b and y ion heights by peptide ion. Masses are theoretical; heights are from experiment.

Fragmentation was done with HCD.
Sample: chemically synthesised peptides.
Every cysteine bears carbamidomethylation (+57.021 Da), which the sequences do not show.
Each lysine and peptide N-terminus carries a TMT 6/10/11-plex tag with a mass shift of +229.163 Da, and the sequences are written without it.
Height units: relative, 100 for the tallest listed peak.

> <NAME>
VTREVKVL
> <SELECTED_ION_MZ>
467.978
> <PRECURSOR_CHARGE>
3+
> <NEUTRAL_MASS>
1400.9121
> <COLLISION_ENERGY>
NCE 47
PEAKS
(329.239,100) <b(1)>;(430.286,64) <b(2)>
(231.170,42) <y(2)>;(293.697,38) <b(3)++>
(588.428,34) <y(3)>;(814.498,30) <b(5)>
(358.219,22) <b(4)++>;(586.387,19) <b(3)>
(132.102,11) <y(1)>;(816.539,11) <y(5)>
(407.753,8) <b(5)++>;(687.497,8) <y(4)>
(537.348,7) <y(7)++>;(486.824,4) <y(6)++>
(715.430,4) <b(4)>
//

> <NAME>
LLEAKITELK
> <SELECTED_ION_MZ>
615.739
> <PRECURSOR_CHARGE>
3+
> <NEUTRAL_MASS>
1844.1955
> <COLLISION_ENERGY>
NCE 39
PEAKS
(343.254,100) <b(1)>;(630.918,71) <y(7)++>
(507.342,69) <b(5)++>;(376.276,66) <y(1)>
(751.982,66) <y(9)++>;(719.450,63) <y(4)>
(489.360,58) <y(2)>;(585.381,55) <b(3)>
(678.929,55) <b(8)++>;(456.338,44) <b(2)>
(563.884,40) <b(6)++>;(695.440,39) <y(8)++>
(618.402,32) <y(3)>;(832.534,31) <y(5)>
(614.407,27) <b(7)++>;(595.400,24) <y(6)++>
(735.471,23) <b(9)++>;(656.418,19) <b(4)>
(1013.676,3) <b(5)>;(1189.792,2) <y(6)>
(1356.850,2) <b(8)>
//

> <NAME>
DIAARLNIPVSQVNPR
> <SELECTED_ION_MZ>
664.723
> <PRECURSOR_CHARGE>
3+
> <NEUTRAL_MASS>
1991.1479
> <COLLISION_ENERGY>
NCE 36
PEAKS
(896.495,100) <y(8)>;(492.295,54) <b(7)++>
(754.443,54) <b(12)++>;(548.837,50) <b(8)++>
(824.486,50) <y(15)++>;(272.172,46) <y(2)>
(345.197,42) <b(1)>;(700.374,38) <y(6)>
(378.732,33) <b(5)++>;(646.898,33) <b(10)++>
(529.318,29) <b(3)>;(860.999,29) <b(14)++>
(690.414,25) <b(11)++>;(175.119,21) <y(1)>
(448.751,21) <y(8)++>;(600.355,21) <b(4)>
(803.978,21) <b(13)++>;(458.281,17) <b(2)>
(799.442,17) <y(7)>;(597.364,12) <b(9)++>
(767.944,12) <y(14)++>;(386.215,8) <y(3)>
(485.283,8) <y(4)>;(613.342,8) <y(5)>
(1009.579,8) <y(9)>;(909.525,4) <b(15)++>
(1123.622,4) <y(10)>
//

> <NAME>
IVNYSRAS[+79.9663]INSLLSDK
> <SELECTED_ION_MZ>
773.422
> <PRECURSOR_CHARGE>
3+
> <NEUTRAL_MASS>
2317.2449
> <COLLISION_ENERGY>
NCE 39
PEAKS
(376.276,100) <y(1)>;(343.254,40) <b(1)>
(578.335,37) <y(3)>;(691.419,34) <y(4)>
(481.785,27) <b(6)++>;(1033.599,25) <b(7)>
(556.366,16) <b(3)>;(1005.578,16) <y(7)>
(442.323,13) <b(2)>;(891.535,13) <y(6)>
(719.429,12) <b(4)>;(806.461,10) <b(5)>
(491.303,9) <y(2)>;(804.503,9) <y(5)>
(517.303,6) <b(7)++>;(1118.662,5) <y(8)>
//

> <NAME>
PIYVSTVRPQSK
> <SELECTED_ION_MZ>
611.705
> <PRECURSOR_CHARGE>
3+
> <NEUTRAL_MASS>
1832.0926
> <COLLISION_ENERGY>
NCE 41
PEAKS
(376.276,100) <y(1)>;(688.419,95) <y(4)>
(603.370,60) <b(3)>;(463.308,44) <y(2)>
(440.307,35) <b(2)>;(697.404,32) <y(10)++>
(702.439,30) <b(4)>;(789.471,18) <b(5)>
(472.298,15) <y(6)++>;(890.518,15) <b(6)>
(1393.800,14) <y(10)>;(1131.668,12) <y(8)>
(1230.737,12) <y(9)>;(943.589,11) <y(6)>
(615.872,9) <y(9)++>;(753.946,7) <y(11)++>
(1506.884,7) <y(11)>;(344.713,5) <y(4)++>
(573.348,5) <b(8)++>
//

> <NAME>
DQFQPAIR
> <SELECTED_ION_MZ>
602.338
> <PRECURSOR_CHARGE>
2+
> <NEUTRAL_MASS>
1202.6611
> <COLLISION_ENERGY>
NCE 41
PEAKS
(175.119,100) <y(1)>;(473.256,95) <b(2)>
(748.383,86) <b(4)>;(620.324,70) <b(3)>
(345.197,57) <b(1)>;(859.478,56) <y(7)>
(456.293,39) <y(4)>;(916.473,17) <b(6)>
(731.420,11) <y(6)>;(845.435,9) <b(5)>
(288.203,8) <y(2)>;(584.352,8) <y(5)>
(359.240,4) <y(3)>
//

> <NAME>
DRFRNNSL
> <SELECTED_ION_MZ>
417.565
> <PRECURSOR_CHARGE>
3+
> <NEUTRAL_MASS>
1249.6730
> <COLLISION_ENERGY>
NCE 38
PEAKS
(132.102,100) <y(1)>;(459.759,84) <b(5)++>
(251.153,64) <b(2)++>;(453.749,60) <y(7)++>
(219.134,52) <y(2)>;(516.780,48) <b(6)++>
(402.738,44) <b(4)++>;(750.389,28) <y(6)>
(560.296,16) <b(7)++>;(603.321,16) <y(5)>
(648.367,16) <b(3)>;(324.687,12) <b(3)++>
(447.220,8) <y(4)>
//

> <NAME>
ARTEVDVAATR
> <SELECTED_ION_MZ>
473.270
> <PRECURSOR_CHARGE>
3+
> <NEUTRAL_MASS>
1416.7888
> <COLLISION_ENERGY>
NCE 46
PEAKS
(451.251,100) <b(6)++>;(175.119,45) <y(1)>
(517.309,26) <y(5)>;(418.241,22) <y(4)>
(344.203,16) <b(4)++>;(632.336,13) <y(6)>
(500.785,11) <b(7)++>;(301.207,9) <b(1)>
(347.204,9) <y(3)>;(229.158,8) <b(2)++>
(901.494,8) <b(6)>;(276.167,6) <y(2)>
(536.303,6) <b(8)++>;(393.737,4) <b(5)++>
(731.405,4) <y(7)>;(279.682,2) <b(3)++>
(687.399,2) <b(4)>;(860.447,2) <y(8)>
(961.495,2) <y(9)>;(1000.562,1) <b(7)>
//

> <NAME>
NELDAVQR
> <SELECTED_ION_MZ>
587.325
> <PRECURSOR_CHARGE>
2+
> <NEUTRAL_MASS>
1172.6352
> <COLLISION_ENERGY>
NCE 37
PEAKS
(701.367,100) <b(4)>;(473.283,71) <y(4)>
(772.404,62) <b(5)>;(175.119,32) <y(1)>
(871.472,27) <b(6)>;(999.531,14) <b(7)>
(586.340,12) <b(3)>;(830.437,10) <y(7)>
(344.213,9) <b(1)>;(588.310,8) <y(5)>
(303.178,5) <y(2)>;(402.246,2) <y(3)>
//

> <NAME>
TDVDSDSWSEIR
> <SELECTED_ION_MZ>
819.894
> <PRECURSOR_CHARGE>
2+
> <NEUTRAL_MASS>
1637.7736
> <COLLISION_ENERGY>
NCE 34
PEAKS
(288.203,100) <y(2)>;(777.389,95) <y(6)>
(446.245,86) <b(2)>;(660.340,67) <b(4)>
(175.119,62) <y(1)>;(862.399,62) <b(6)>
(979.448,43) <y(8)>;(331.218,24) <b(1)>
(949.431,19) <b(7)>;(1193.543,19) <y(10)>
(545.313,14) <b(3)>;(1351.585,14) <b(10)>
(747.372,10) <b(5)>;(1094.475,10) <y(9)>
(1308.570,10) <y(11)>;(504.278,5) <y(4)>
(690.357,5) <y(5)>;(1135.510,5) <b(8)>
(1222.542,5) <b(9)>
//

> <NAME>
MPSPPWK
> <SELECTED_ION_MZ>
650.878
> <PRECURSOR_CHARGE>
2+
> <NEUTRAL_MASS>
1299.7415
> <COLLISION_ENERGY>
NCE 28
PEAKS
(361.211,100) <b(1)>;(940.545,47) <y(6)>
(756.461,30) <y(4)>;(378.734,19) <y(4)++>
(545.295,15) <b(3)>;(376.276,8) <y(1)>
(659.408,7) <y(3)>;(470.776,5) <y(6)++>
(843.493,4) <y(5)>;(458.263,2) <b(2)>
(562.355,2) <y(2)>;(925.480,2) <b(6)>
//